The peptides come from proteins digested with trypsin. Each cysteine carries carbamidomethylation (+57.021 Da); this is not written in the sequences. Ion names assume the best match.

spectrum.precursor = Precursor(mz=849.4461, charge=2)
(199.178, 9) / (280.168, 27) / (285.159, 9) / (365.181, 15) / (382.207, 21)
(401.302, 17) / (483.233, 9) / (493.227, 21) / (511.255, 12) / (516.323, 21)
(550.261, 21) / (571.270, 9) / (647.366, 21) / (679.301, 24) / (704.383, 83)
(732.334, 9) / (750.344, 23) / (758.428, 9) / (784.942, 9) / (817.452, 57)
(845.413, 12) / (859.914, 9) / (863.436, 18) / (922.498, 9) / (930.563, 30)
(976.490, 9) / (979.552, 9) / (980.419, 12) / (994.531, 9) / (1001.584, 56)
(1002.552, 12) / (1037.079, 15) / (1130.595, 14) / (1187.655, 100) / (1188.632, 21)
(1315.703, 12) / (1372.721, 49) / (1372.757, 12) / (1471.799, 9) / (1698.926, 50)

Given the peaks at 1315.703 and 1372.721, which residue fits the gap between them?
Observed difference: 57.018. Matching residue: glycine (G). Residue mass: 57.021.

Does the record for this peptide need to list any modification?
No modification to report.

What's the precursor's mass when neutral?
It is 1696.878 Da, since (m/z − 1.00728) × 2 gives that value.

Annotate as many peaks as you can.
516.323 y4 | 647.366 y5 +M | 704.383 y6 +G | 817.452 y7 +L | 930.563 y8 +L | 1001.584 y9 +A | 1187.655 y11 +GE | 1315.703 y12 +Q | 1372.721 y13 +G | 1471.799 y14 +V | 784.942 y15²⁺ +P | 511.255 b5 | 994.531 b10 | 365.181 b4-H2O | 550.261 b6-H2O | 679.301 b7-H2O | 750.344 b8-H2O | 863.436 b9-H2O | 976.490 b10-H2O | 285.159 internal VGQ

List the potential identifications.
EPVGQGEALLGMDLLR
Chance of being right: 0.99
Alternatives: n/a

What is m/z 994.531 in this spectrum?
m/z 994.531 corresponds to b10, i.e. the first 10 residues (EPVGQGEALL), charge 1+.

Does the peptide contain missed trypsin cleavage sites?
None were missed.